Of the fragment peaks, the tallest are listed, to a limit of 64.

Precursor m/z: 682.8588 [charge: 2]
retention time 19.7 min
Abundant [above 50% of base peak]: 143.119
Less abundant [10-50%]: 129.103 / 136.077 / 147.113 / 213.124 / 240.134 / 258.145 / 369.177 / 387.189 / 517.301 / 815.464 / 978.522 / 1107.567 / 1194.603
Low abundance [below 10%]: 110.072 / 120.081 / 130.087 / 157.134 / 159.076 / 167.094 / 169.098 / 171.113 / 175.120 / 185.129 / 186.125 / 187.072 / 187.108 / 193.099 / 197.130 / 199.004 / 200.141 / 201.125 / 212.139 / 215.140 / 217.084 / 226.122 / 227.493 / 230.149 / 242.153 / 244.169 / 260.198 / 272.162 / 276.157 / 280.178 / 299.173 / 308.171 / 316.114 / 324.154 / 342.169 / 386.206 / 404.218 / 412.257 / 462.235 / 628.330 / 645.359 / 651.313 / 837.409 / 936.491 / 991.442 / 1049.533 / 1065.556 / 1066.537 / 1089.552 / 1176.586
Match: [Carbamidomethyl]-LSEYGLQLQEK
Confidence: fair
Could also be: none
Annotation: y1-18 at 129.103; y1-17 at 130.087; immonium Y at 136.077; a1 at 143.119; y1 at 147.113; b1 at 171.113; internal SE at 217.084; a2 at 230.149; b2-18 at 240.134; internal LQ at 242.153; b2 at 258.145; y2 at 276.157; internal GLQ at 299.173; b3-18 at 369.177; y3-18 at 386.206; b3 at 387.189; y3 at 404.218; internal GLQL at 412.257; internal YGLQ at 462.235; y4 at 517.301; y5-17 at 628.330; y5 at 645.359; y7 at 815.464; y8 at 978.522; b9 at 1089.552; y9 at 1107.567; y10-18 at 1176.586; y10 at 1194.603

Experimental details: Protein cleavage by trypsin. The spectra come from Q Exactive HF, and fragmentation was by HCD.